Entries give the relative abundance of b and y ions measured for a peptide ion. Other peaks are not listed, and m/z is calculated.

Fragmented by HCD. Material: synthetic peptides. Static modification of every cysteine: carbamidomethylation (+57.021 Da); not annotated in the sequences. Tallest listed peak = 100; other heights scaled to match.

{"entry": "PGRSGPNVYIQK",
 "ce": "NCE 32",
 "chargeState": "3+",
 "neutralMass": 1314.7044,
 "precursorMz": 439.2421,
 "peak_mz": [147.113, 155.081, 228.122, 275.171, 276.163, 276.648, 333.670, 383.204, 388.255, 398.215, 431.245, 455.236, 464.735, 521.277, 551.319, 609.833, 650.387, 666.332, 764.430, 765.400, 928.464],
 "ab": [40.4, 6.6, 19.8, 26.0, 5.1, 9.7, 72.9, 53.5, 28.5, 2.4, 2.9, 36.8, 29.2, 4.5, 54.4, 32.5, 13.0, 100.0, 7.4, 34.1, 16.3],
 "label": ["y1", "b2", "b5++", "y2", "y4++", "b6++", "b7++", "b8++", "y3", "b4", "y7++", "b5", "b9++", "b10++", "y4", "y11++", "y5", "b7", "y6", "b8", "b9"]}

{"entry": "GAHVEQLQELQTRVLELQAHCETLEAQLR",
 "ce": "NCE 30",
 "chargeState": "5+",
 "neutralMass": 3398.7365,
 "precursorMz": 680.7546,
 "peak_mz": [129.066, 175.119, 247.622, 266.125, 288.203, 311.651, 365.193, 368.193, 416.262, 432.222, 487.299, 494.236, 496.743, 497.595, 560.277, 616.341, 622.294, 628.806, 664.325, 689.365, 723.048, 729.425, 735.378, 761.073, 765.734, 784.896, 795.423, 803.429, 830.473, 846.443, 849.417, 857.431, 863.437, 889.129, 891.113, 905.959, 959.516, 992.480, 1119.546, 1256.605],
 "ab": [5.6, 14.1, 2.6, 19.0, 9.0, 10.5, 15.8, 19.0, 12.0, 11.6, 46.0, 21.6, 9.1, 3.4, 3.0, 47.4, 76.7, 17.8, 11.0, 3.3, 17.1, 10.0, 36.1, 3.7, 39.4, 10.0, 5.9, 55.9, 9.1, 100.0, 9.5, 6.8, 5.3, 51.5, 12.6, 5.4, 7.4, 9.5, 12.6, 3.6],
 "label": ["b2", "y1", "b5++", "b3", "y2", "b6++", "b4", "b7++", "y3", "b8++", "y4", "b5", "b9++", "b13+++", "y9++", "y5", "b6", "y10++", "y11++", "y17+++", "y18+++", "y6", "b7", "b20+++", "y19+++", "y13++", "b14++", "y20+++", "y7", "y21+++", "y14++", "b22+++", "b8", "y22+++", "b23+++", "y15++", "y8", "b9", "y9", "y10"]}

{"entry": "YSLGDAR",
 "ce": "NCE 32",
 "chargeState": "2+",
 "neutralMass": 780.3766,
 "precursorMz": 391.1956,
 "peak_mz": [175.119, 246.156, 251.103, 266.148, 361.183, 418.204, 531.289, 618.321],
 "ab": [22.1, 81.5, 16.0, 1.6, 6.3, 68.1, 82.9, 100.0],
 "label": ["y1", "y2", "b2", "y5++", "y3", "y4", "y5", "y6"]}

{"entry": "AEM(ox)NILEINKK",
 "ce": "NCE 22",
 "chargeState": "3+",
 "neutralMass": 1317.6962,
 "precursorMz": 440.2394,
 "peak_mz": [147.113, 195.129, 201.087, 251.671, 275.208, 316.192, 348.122, 372.734, 389.251, 429.276, 462.165, 486.298, 502.335, 559.816, 575.249, 624.337, 631.377, 688.333, 744.461, 817.376, 857.545, 971.588],
 "ab": [1.7, 0.2, 21.7, 3.9, 1.2, 3.6, 2.5, 7.1, 5.5, 1.7, 6.9, 11.1, 14.8, 100.0, 26.4, 33.2, 33.5, 3.0, 9.8, 1.8, 1.0, 0.5],
 "label": ["y1", "y3++", "b2", "y4++", "y2", "y5++", "b3", "y6++", "y3", "y7++", "b4", "y8++", "y4", "y9++", "b5", "y10++", "y5", "b6", "y6", "b7", "y7", "y8"]}